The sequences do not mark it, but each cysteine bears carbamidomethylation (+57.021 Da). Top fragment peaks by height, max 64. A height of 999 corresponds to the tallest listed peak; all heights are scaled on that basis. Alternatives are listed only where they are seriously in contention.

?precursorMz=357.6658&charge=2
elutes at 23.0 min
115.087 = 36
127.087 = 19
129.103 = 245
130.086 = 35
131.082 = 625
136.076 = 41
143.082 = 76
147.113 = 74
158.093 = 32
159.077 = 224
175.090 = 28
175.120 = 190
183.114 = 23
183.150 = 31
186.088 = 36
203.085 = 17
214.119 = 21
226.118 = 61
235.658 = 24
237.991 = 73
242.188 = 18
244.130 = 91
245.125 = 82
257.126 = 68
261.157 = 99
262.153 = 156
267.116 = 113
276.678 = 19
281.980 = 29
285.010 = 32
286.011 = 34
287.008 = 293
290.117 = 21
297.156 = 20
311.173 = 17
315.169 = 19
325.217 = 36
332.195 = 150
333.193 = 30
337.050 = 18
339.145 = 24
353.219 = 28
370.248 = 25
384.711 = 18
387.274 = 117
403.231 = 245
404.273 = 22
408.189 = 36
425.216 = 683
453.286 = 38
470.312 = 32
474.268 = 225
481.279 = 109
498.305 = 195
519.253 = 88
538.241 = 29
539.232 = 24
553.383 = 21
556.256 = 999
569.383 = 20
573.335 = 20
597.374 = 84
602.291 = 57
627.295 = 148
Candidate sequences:
- SAMYSR [0.99]
Modified residues: none
Monoisotopic mass: 713.3167 Da
Error: +0.5 ppm
Bond coverage: 5 of 5
Protein match: Large ribosomal subunit protein eL6 (RPL6, Q02878)
Observed mass: 713.317 Da
Residues the ladder does not order: none
Annotation: 556.26 = y4, 425.22 = y3, 131.08 = a2, 159.08 = b2, 175.12 = y1, 262.15 = y2, 627.30 = y5, 245.13 = y2-NH3, 136.08 = Y immonium, 408.19 = y3-NH3, 158.09 = y1-NH3, 538.24 = y4-H2O, 175.09 = int AM-CO, 539.23 = y4-NH3, 290.12 = b3, 203.09 = int AM

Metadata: organism=Homo sapiens. Digest: trypsin. For these spectra the fragmentation method was HCD.